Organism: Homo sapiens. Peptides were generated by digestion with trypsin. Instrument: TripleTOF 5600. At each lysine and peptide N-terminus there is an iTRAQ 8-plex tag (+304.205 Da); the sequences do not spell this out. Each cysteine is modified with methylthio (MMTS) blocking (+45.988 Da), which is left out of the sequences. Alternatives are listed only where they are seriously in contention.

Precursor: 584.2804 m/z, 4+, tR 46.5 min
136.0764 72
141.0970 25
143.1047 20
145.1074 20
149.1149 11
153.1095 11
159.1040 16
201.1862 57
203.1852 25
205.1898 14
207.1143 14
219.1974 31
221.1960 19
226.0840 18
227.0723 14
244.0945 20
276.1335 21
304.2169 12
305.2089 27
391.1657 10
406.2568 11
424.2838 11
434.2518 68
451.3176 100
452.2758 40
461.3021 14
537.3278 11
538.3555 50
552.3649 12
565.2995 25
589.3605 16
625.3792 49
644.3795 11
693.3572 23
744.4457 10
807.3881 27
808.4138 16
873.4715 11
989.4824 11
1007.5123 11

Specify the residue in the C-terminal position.
K, lysine.

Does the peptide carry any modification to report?
No, nothing to report.

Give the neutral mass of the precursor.
2333.092 Da [(m/z − 1.00728) × 4].

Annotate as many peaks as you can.
- Y immonium, 136.08
- int(QD), 244.09
- int(FQ), 276.13
- a1, 406.26
- b1, 434.25
- y1, 451.32
- y2, 538.36
- b2, 565.30
- y3, 625.38
- b3, 693.36
- b4, 807.39
- b6, 1007.51

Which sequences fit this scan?
EMQNLSFQDCYSSK (99%)

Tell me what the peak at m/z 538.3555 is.
What appears at m/z 538.3555 is y2, namely the last 2 residues (SK), charge 1+.